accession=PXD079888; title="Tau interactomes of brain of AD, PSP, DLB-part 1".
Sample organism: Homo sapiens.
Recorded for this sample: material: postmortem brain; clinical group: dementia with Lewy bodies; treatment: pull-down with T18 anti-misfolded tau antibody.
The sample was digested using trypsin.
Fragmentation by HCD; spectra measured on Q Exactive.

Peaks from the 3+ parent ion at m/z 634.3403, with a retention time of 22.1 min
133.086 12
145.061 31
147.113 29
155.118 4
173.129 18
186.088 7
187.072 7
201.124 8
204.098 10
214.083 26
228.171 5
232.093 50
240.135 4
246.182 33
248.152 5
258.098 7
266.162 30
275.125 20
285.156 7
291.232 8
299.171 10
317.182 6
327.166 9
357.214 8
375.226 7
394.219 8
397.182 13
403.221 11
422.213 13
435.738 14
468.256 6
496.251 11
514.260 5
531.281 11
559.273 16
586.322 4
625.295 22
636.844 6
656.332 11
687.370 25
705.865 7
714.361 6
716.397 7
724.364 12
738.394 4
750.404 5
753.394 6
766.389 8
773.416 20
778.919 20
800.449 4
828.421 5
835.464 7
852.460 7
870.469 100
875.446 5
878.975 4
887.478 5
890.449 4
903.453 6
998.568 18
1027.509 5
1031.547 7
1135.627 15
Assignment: GNIHHKPGGGQVEVKSEK - likely
Ion assignments: y1 147.113, b3 285.156, a4 394.219, b4 422.213, a5 531.281, b5 559.273, b13(2+) 656.332, b6 687.370, b14(2+) 705.865, y7-18 800.449